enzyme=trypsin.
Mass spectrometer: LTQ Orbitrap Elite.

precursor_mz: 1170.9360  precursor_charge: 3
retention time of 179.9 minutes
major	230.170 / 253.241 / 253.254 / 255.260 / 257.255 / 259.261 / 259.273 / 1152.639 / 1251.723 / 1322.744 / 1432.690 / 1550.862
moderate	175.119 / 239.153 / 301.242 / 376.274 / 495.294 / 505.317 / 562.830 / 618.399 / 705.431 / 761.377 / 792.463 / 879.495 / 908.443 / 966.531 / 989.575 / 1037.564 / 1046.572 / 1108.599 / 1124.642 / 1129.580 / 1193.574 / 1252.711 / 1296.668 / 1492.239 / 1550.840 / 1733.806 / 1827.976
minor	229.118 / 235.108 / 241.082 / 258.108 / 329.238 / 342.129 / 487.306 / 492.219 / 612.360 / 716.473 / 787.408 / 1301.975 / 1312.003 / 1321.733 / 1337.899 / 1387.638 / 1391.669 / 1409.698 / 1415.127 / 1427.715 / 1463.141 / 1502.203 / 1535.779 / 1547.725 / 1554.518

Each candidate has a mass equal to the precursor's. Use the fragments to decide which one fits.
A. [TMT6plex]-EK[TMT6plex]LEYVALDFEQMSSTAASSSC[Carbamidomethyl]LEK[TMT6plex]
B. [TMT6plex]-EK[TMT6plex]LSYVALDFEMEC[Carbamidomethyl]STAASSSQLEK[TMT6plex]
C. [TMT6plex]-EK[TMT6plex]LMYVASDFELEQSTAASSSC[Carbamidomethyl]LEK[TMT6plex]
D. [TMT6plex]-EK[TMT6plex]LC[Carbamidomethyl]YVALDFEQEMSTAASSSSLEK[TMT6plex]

Option: D; peptide: [TMT6plex]-EK[TMT6plex]LC[Carbamidomethyl]YVALDFEQEMSTAASSSSLEK[TMT6plex].

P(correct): 99%
Peak annotations:
  230.17 cleaved tag
  376.27 y1
  487.31 y2-H2O
  495.29 b4++
  505.32 y2
  618.40 y3
  705.43 y4
  716.47 b2
  792.46 y5
  879.50 y6
  966.53 y7
  989.58 b4
  1037.56 y8
  1108.60 y9
  1124.64 a5
  1152.64 b5
  1193.57 b16-NH3++
  1251.72 b6
  1296.67 y11
  1322.74 b7
  1409.70 y12-H2O
  1427.72 y12
  1550.86 b9